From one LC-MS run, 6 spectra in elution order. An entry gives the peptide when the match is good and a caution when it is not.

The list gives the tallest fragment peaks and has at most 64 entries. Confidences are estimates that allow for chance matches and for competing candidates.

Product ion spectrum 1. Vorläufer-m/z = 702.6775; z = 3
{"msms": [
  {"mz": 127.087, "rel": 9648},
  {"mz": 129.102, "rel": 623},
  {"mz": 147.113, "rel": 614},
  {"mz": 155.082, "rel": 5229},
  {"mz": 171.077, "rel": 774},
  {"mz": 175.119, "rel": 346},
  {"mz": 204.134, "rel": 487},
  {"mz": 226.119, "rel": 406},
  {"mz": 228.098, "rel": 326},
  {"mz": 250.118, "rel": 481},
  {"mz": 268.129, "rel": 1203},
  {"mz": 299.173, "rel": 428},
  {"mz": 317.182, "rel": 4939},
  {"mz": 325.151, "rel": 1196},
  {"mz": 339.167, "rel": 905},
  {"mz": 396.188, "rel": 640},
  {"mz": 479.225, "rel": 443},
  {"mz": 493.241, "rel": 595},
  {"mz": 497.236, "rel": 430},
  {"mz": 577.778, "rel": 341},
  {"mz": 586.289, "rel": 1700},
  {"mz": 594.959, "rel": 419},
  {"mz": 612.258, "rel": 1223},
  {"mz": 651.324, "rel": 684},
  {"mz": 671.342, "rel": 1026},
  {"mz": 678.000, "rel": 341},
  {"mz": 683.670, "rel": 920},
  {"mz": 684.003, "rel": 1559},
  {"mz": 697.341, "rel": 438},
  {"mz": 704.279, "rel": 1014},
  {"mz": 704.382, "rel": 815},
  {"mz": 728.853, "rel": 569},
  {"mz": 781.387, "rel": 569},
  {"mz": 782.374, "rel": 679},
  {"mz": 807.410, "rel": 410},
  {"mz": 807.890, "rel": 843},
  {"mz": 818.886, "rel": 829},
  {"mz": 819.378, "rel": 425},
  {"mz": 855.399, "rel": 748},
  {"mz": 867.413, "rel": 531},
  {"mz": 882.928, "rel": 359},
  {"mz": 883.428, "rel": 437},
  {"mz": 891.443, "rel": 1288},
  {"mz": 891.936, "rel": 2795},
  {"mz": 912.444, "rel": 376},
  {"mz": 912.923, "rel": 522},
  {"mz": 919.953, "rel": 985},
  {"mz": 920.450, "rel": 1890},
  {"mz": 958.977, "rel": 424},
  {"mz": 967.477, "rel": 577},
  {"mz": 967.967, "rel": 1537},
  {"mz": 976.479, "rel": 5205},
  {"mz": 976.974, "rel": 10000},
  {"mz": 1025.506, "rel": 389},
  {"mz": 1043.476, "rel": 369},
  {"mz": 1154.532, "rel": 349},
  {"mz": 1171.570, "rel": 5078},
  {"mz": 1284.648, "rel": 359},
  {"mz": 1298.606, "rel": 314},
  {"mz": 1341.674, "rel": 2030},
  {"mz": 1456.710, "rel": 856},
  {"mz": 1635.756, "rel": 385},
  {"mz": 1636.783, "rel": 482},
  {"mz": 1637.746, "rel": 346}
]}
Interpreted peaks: a2 = 127.09 | y1-H2O = 129.10 | y1 = 147.11 | b2 = 155.08 | internal-P[Oxidation]G = 171.08 | y2 = 204.13 | internal-GPA = 226.12 | b3-H2O = 250.12 | b3 = 268.13 | y3-H2O = 299.17 | y3 = 317.18 | b4 = 325.15 | internal-P[Oxidation]GPA = 339.17 | internal-P[Oxidation]GPAG = 396.19 | b6 = 493.24 | internal-P[Oxidation]GPAGT = 497.24 | y12-NH3(2+) = 577.78 | y12(2+) = 586.29 | y21(3+) = 651.32 | y14(2+) = 671.34 | y22(3+) = 683.67 | y22(3+) M+1 = 684.00 | y19-NH3(2+) = 882.93 | y9-NH3 = 883.43 | y19(2+) = 891.44 | y20(2+) = 919.95 | y20(2+) M+1 = 920.45 | y21-H2O(2+) = 967.48 | y21-NH3(2+) = 967.97 | y21(2+) = 976.48 | y21(2+) M+1 = 976.97 | y12 = 1171.57 | y13 = 1284.65 | y14 = 1341.67
Peptide call: GPP[Oxidation]GPAGTNGIP[Oxidation]GTRGPSGEP[Oxidation]GK [about even]
Precursor neutral mass: 2105.011 Da

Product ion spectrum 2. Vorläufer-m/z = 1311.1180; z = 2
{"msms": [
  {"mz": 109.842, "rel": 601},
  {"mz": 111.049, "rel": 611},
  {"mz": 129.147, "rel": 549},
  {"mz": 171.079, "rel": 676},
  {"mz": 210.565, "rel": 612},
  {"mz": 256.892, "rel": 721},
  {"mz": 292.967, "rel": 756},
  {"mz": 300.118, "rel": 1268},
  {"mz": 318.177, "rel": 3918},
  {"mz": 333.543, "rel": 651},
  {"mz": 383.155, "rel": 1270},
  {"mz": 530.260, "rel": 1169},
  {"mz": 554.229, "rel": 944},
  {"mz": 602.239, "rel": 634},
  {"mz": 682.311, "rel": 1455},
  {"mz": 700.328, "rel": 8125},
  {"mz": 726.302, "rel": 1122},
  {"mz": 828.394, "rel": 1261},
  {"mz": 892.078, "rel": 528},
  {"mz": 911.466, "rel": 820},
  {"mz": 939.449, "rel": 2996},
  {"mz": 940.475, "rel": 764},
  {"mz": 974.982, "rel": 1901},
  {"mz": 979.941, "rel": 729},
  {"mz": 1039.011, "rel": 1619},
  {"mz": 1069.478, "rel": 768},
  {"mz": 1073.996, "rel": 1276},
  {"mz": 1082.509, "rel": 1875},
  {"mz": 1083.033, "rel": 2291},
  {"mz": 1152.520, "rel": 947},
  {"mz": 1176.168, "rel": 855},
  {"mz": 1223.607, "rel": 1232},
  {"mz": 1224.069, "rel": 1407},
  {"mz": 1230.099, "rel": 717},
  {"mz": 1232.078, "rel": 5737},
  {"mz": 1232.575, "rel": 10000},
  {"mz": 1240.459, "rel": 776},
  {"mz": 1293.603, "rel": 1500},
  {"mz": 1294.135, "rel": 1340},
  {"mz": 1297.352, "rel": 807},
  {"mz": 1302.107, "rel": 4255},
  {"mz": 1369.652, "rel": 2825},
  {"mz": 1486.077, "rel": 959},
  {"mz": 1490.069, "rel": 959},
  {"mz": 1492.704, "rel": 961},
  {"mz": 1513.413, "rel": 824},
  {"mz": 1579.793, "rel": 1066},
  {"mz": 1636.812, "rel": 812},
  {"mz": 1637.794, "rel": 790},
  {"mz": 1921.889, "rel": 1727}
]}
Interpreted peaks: internal-P[Oxidation]GE = 300.12 | y3 = 318.18 | internal-P[Oxidation]GPD = 383.16 | y5 = 530.26 | b7 = 602.24 | y7-H2O = 682.31 | y7 = 700.33 | b9-H2O = 726.30 | y9 = 828.39 | y21(2+) = 939.45 | y22(2+) = 974.98 | y24(2+) = 1039.01 | y12 = 1069.48 | y25-NH3(2+) = 1074.00 | y25(2+) = 1082.51 | b27(2+) = 1152.52 | y28(2+) = 1232.08 | y28(2+) M+1 = 1232.58 | precursor-H2O(2+) = 1302.11 | y15 = 1369.65 | y17 = 1579.79 | y18 = 1636.81 | b23 = 1921.89
Peptide call: GTP[Oxidation]GESGAAGPSGPIGSRGPSGAP[Oxidation]GPDGNK [less likely]
Precursor neutral mass: 2620.221 Da

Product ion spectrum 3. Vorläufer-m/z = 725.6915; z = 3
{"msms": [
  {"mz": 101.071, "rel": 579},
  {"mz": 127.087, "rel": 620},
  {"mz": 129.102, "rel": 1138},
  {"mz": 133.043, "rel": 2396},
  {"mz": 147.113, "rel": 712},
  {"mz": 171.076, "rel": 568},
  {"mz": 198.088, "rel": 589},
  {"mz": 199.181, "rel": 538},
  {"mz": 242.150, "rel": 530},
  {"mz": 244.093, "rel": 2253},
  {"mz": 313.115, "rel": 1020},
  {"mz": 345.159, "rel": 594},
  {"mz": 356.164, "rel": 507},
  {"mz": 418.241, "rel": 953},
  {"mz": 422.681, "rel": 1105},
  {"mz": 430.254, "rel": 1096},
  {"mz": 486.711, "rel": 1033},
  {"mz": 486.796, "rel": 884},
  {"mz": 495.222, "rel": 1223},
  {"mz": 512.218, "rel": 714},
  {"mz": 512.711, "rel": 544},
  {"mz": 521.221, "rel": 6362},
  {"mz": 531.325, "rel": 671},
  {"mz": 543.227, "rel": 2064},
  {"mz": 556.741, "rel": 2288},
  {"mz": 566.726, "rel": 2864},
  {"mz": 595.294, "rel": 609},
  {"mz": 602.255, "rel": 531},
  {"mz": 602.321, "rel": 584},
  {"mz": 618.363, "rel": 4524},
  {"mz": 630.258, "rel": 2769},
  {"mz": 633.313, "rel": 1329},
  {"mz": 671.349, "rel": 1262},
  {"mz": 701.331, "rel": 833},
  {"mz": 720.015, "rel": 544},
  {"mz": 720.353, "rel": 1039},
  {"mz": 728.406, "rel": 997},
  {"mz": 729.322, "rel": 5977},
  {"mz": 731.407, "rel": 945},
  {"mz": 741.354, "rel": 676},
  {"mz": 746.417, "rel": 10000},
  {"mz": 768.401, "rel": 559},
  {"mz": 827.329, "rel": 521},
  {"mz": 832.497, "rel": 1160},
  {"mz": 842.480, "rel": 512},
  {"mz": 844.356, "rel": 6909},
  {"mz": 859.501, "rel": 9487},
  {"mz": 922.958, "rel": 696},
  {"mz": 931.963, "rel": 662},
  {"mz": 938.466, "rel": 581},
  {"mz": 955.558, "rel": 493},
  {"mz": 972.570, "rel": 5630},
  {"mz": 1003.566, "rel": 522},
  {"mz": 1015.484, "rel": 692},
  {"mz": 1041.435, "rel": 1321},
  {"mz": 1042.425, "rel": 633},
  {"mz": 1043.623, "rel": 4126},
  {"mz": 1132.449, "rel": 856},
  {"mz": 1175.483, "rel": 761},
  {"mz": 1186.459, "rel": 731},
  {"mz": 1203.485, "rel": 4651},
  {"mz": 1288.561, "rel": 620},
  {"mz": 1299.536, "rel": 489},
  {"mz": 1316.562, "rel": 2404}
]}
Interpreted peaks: immonium Q = 101.07 | y1-H2O = 129.10 | immonium C(cam) = 133.04 | y1 = 147.11 | internal-IQ = 242.15 | internal-DQ = 244.09 | internal-C[Carbamidomethyl]AL = 345.16 | b7-H2O(2+) = 356.16 | y3 = 418.24 | b8(2+) = 422.68 | y7(2+) = 430.25 | b9(2+) = 486.71 | y8(2+) = 486.80 | y4 = 531.33 | b5 = 543.23 | b10(2+) = 566.73 | y5 = 618.36 | b6 = 630.26 | a7 = 701.33 | precursor-NH3(3+) = 720.02 | precursor-NH3(3+) M+1 = 720.35 | y6-H2O = 728.41 | b7 = 729.32 | y6 = 746.42 | b8-NH3 = 827.33 | y7-NH3 = 842.48 | b8 = 844.36 | y7 = 859.50 | y8-NH3 = 955.56 | y9 = 1043.62 | b10 = 1132.45 | a11 = 1175.48 | b11-NH3 = 1186.46 | b11 = 1203.49 | b12-NH3 = 1299.54 | b12 = 1316.56
Peptide call: [Carbamyl]-GNRGDSVDQC[Carbamidomethyl]ALIQSIRDK [about even]
Precursor neutral mass: 2174.053 Da

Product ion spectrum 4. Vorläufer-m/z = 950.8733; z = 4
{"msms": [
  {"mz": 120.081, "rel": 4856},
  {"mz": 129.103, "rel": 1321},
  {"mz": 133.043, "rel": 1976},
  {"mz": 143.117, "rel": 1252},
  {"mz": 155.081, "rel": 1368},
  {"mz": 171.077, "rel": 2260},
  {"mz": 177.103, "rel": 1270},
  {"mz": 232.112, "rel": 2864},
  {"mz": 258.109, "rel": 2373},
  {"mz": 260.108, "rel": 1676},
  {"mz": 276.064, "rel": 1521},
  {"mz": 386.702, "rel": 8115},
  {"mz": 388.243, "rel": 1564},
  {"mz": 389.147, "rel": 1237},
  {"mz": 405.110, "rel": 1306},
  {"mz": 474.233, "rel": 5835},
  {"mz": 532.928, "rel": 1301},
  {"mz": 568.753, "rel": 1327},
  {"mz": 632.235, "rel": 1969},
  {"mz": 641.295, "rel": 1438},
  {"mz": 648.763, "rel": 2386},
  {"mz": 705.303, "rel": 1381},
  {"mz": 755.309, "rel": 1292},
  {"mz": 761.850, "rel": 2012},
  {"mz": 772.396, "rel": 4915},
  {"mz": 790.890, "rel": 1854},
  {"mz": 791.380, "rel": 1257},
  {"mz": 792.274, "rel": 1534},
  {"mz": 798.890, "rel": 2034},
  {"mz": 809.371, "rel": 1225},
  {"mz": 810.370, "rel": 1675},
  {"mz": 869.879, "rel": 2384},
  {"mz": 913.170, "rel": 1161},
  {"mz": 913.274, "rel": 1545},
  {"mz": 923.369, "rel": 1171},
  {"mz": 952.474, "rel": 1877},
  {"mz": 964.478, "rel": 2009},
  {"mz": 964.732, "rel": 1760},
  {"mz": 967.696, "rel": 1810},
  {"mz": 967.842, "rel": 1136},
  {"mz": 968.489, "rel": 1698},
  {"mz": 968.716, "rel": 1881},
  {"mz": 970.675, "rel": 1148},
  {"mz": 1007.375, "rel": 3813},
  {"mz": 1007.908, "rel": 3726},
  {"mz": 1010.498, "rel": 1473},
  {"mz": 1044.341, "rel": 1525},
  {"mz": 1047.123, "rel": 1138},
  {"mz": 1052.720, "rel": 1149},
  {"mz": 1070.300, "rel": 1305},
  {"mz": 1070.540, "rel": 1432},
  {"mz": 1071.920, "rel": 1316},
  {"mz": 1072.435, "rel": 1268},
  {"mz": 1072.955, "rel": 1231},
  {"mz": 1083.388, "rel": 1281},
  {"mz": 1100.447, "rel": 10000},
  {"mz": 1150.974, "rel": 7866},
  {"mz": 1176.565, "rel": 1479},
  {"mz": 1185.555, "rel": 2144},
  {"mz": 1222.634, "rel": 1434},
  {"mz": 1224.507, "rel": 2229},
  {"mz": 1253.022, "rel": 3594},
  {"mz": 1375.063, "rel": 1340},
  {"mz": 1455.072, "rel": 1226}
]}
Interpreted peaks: immonium F = 120.08 | a1 = 133.04 | a2 = 232.11 | b2 = 260.11 | internal-C[Carbamidomethyl]D = 276.06 | y3 = 388.24 | b3 = 389.15 | internal-C[Carbamidomethyl]DE = 405.11 | y9(2+) = 568.75 | b5 = 632.24 | y10(2+) = 648.76 | y11(2+) = 705.30 | y12(2+) = 761.85 | b6 = 792.27 | y6 = 810.37 | y14(2+) = 869.88 | y17(2+) = 1071.92 | y18(2+) = 1100.45 | y19(2+) = 1150.97 | y20(2+) = 1224.51 | y21(2+) = 1253.02 | y23(2+) = 1375.06 | y24(2+) = 1455.07
Peptide call: C[Carbamidomethyl]VENEC[Carbamidomethyl]VC[Carbamidomethyl]DEGFTGEDC[Carbamidomethyl]SELIC[Carbamidomethyl]PNDC[Carbamidomethyl]FDRGR selected as M+1 [almost certain]
Mods: carbamidomethylation on C1, carbamidomethylation on C6, carbamidomethylation on C8, carbamidomethylation on C17, carbamidomethylation on C22 and carbamidomethylation on C26; Calculated monoisotopic mass: 3798.4419 Da; Backbone bonds with an ion: 18 of 30; From protein: Tenascin (Tnc, Q80YX1); Precursor neutral mass: 3799.464 Da (M+1 peak); Order not fixed by the main ion series: C1-V2, N4-E5, D9-E10, E15-C17, S18-E19, P23-D25, C26-D28, R29-R31

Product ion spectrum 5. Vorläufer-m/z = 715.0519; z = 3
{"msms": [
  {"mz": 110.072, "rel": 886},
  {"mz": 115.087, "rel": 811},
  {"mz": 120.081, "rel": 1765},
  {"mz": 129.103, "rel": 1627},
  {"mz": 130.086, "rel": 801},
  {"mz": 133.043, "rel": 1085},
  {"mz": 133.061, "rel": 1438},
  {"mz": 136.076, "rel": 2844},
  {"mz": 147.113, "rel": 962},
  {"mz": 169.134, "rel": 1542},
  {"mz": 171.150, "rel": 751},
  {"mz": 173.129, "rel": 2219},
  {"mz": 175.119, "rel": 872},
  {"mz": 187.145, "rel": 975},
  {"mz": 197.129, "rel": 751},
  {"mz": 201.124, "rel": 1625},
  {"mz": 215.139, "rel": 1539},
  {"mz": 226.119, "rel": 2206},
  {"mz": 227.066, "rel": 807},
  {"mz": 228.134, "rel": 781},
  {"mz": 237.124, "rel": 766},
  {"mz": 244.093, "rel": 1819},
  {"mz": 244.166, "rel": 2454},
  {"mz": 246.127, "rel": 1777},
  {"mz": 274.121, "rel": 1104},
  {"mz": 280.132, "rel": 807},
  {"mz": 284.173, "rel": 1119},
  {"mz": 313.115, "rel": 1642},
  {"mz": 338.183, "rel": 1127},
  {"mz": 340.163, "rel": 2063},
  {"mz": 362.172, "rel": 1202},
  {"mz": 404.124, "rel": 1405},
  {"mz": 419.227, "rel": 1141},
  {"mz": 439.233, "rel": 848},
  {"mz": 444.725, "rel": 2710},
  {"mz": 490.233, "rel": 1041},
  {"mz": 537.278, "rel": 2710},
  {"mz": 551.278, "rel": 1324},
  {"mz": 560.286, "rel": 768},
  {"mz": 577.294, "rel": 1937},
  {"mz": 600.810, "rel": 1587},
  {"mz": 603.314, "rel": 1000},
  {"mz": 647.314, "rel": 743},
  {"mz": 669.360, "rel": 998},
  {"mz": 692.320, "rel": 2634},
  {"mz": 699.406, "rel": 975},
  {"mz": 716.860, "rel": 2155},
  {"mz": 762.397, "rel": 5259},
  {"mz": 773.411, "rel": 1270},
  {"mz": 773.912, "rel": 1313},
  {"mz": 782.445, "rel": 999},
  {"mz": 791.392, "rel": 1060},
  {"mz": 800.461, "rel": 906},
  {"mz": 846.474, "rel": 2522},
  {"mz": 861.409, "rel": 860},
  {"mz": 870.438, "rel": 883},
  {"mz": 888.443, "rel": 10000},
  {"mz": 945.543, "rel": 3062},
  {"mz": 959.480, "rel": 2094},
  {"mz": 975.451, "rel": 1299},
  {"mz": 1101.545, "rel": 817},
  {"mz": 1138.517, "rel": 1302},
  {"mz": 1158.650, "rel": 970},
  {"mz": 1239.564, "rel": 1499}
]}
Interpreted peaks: y1-H2O = 129.10 | y1-NH3 = 130.09 | y1 = 147.11 | a2 = 173.13 | b2 = 201.12 | y4 = 419.23 | y9(2+) = 444.73 | y6 = 577.29 | b7-H2O = 669.36 | y7 = 692.32 | b8-H2O = 782.45 | y8 = 791.39 | y9-H2O = 870.44 | y9 = 888.44 | y10 = 959.48
Peptide call: SLTQGSLIVGNLAPVN[Deamidated]GTSQGK selected as M+1 [highly likely]
Mods: deamidation on N16; Calculated monoisotopic mass: 2141.1328 Da; Backbone bonds with an ion: 8 of 21; From protein: Basement membrane-specific heparan sulfate proteoglycan core protein (Hspg2, Q05793); Precursor neutral mass: 2142.134 Da (M+1 peak); Order not fixed by the main ion series: S1-L2, T3-L12, G17-T18, S19-G21

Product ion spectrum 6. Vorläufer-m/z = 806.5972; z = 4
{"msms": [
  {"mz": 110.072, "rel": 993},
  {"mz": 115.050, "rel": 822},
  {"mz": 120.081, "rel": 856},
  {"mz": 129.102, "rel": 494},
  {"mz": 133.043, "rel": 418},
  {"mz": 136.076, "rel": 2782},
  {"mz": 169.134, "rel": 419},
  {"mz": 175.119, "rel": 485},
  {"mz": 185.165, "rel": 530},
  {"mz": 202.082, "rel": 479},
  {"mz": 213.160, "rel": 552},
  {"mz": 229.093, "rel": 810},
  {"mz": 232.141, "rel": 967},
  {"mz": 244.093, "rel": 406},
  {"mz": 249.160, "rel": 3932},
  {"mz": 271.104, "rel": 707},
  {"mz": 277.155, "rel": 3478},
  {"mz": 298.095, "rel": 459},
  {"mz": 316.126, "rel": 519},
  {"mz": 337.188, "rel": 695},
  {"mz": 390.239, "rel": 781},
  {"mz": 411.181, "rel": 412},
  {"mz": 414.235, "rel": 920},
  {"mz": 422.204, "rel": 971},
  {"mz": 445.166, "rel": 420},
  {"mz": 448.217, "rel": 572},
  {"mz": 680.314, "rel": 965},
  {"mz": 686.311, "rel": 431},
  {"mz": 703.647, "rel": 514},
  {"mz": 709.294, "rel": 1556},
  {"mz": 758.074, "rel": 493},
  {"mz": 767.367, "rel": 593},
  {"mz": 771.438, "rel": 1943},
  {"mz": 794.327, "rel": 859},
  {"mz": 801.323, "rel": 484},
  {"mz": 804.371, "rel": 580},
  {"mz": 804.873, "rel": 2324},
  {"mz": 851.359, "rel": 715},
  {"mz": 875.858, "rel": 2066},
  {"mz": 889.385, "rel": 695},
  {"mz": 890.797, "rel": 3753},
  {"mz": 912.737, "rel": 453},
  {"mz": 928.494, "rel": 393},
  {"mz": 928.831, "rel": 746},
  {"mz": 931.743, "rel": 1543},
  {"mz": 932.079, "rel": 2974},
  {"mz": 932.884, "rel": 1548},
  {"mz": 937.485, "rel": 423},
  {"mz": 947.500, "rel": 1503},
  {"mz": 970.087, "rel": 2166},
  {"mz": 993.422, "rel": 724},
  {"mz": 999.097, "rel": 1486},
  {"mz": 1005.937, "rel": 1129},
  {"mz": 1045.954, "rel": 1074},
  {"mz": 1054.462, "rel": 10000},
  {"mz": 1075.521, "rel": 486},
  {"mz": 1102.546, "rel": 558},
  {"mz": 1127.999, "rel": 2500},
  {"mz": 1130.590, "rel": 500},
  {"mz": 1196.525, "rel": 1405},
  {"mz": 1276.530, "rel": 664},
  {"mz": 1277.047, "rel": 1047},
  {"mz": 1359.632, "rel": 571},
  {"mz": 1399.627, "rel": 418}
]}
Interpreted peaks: immonium H = 110.07 | b2 = 115.05 | immonium F = 120.08 | immonium C(cam) = 133.04 | immonium Y = 136.08 | y1 = 175.12 | internal-NS = 202.08 | b3 = 229.09 | y2 = 232.14 | internal-N[Deamidated]GA = 244.09 | internal-LY-CO = 249.16 | internal-LY = 277.16 | internal-C[Carbamidomethyl]H = 298.10 | b4 = 316.13 | internal-LC[Carbamidomethyl]H = 411.18 | internal-C[Carbamidomethyl]HF = 445.17 | y4 = 448.22 | y6 = 709.29 | y13(2+) = 794.33 | y20(3+) = 851.36 | y14(2+) = 875.86 | y22(3+) = 912.74 | y23(3+) = 931.74 | y23(3+) M+1 = 932.08 | y24(3+) = 970.09 | y25(3+) = 999.10 | y16(2+) = 1005.94 | y17-NH3(2+) = 1045.95 | y17(2+) = 1054.46 | y18(2+) = 1128.00 | y19(2+) = 1196.53 | y20(2+) = 1276.53
Peptide call: GGNSN[Deamidated]GALC[Carbamidomethyl]HFPFLYNNRN[Deamidated]YTDC[Carbamidomethyl]TSEGR [about even]; GGNSN[Deamidated]GALC[Carbamidomethyl]HFPFLYNN[Deamidated]RNYTDC[Carbamidomethyl]TSEGR [less likely]; GGNSN[Deamidated]GALC[Carbamidomethyl]HFPFLYN[Deamidated]NRNYTDC[Carbamidomethyl]TSEGR [less likely]; GGNSNGALC[Carbamidomethyl]HFPFLYN[Deamidated]NRNYTDC[Carbamidomethyl]TSEGR selected as M+1 [less likely]
From protein: Fibronectin (Fn1, P11276); Precursor neutral mass: 3222.360 Da

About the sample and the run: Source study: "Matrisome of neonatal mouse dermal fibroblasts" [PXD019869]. The biological source of the sample is Mus musculus. Fibroblast-derived ECM decellularized (Triton X-100, ammonium hydroxide), solubilized in 8 M urea/DTT, deglycosylated, Lys-C/trypsin digested; nanoLC C18 120-min gradient, Orbitrap Velos Pro, data-dependent top-10 HCD. Recorded for this sample: material: extracellular matrix deposited by neonatal dermal fibroblasts; genotype: wild type; extract: decellularized matrix, urea solubilized, deglycosylated, Lys-C/trypsin digest. Proteolysis was carried out with trypsin. Measurements were performed with LTQ Orbitrap Velos as the instrument.